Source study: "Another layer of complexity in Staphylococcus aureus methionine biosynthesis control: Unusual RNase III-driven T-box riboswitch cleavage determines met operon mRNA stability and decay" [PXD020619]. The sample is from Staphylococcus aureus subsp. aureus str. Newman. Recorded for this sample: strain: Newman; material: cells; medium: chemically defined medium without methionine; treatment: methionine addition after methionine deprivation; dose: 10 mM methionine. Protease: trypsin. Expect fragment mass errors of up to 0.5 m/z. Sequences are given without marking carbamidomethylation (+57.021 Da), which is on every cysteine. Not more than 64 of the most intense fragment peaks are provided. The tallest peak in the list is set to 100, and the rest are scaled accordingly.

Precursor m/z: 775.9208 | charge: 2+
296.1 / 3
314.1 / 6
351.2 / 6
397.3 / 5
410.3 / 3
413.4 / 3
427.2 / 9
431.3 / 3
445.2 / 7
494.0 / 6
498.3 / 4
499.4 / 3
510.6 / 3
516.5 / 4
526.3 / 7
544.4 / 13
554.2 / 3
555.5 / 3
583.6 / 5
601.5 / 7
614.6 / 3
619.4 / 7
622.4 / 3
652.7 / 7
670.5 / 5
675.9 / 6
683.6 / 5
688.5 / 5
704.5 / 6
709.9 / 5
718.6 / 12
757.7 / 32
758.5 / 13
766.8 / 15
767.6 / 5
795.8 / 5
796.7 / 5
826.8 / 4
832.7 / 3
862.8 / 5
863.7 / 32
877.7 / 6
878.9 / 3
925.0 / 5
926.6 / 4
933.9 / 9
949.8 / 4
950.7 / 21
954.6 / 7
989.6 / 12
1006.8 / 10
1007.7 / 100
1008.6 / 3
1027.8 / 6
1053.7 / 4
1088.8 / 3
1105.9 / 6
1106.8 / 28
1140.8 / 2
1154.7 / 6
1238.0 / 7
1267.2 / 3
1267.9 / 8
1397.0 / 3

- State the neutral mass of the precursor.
  In daltons, 1549.827, from (m/z − 1.00728) × 2.

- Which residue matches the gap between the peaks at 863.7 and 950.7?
  The step is 87.0; serine (S) has residue mass 87.0 and matches it.

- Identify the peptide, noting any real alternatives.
  EALMVGSPQQIIEK(+8) (almost certain)

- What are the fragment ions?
  397.3 (y3) | 445.2 (b4) | 510.6 (y4) | 516.5 (a5) | 526.3 (b5-H2O) | 544.4 (b5) | 601.5 (b6) | 670.5 (b7-H2O) | 688.5 (b7) | 863.7 (y7) | 950.7 (y8) | 1007.7 (y9) | 1008.6 (y9 iso1) | 1088.8 (y10-H2O) | 1106.8 (y10) | 1154.7 (b11) | 1238.0 (y11) | 1267.9 (b12) | 1397.0 (b13)

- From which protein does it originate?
  Luciferase-like monooxygenase (NWMN_0331, A0A0H3K666), residues 292 to 305.

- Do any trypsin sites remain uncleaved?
  None were missed.